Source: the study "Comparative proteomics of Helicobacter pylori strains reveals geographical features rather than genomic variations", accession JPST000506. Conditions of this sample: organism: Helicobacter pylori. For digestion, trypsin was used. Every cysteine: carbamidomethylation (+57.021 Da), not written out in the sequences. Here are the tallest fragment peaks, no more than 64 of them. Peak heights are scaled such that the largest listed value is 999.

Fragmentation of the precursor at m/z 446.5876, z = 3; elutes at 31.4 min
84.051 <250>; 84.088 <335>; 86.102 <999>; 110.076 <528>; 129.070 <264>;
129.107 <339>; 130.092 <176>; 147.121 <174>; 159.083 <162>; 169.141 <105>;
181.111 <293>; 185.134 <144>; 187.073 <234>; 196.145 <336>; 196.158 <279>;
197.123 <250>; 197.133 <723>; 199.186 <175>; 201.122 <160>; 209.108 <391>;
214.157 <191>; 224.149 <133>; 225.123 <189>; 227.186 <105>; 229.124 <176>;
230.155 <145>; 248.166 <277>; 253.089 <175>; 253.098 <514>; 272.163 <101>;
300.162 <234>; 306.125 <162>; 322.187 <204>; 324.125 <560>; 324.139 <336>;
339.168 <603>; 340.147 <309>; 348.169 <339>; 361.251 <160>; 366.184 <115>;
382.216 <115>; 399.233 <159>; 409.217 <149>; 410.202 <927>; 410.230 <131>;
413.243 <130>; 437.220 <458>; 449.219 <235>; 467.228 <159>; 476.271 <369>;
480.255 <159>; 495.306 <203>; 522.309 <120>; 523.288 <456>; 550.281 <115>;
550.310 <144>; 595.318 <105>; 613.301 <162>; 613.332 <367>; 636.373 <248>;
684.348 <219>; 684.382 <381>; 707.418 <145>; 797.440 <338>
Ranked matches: {"QIDALLAHDITK": 0.99}
Modified residues: none
Elemental formula: C59H100N16O19
Theoretical neutral mass: 1336.7351 Da
Mass error: +4.4 ppm
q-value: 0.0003
Stretches of unproven order: Q1-L5, T11-K12
Fragment annotation: y2 = 248.166; y3 = 361.251; y4 = 476.271; y5 = 613.332; y6 = 684.382; y7 = 797.440; y7^2 = 399.233; y1-17 = 130.092; y2-18 = 230.155; y5-18 = 595.318; b2-18 = 224.149; b2-17 = 225.123; b3-18 = 339.168; b3-17 = 340.147; b4-18 = 410.202; b5-18 = 523.288; b6-18 = 636.373; b7-18 = 707.418; b9-18^2 = 480.255; a2 = 214.157; internal-IDA = 300.162; internal-LAH = 322.187; internal-AHD = 324.139; internal-HDI = 366.184; internal-IDAL = 413.243; internal-LAHD = 437.220; internal-HDIT = 467.228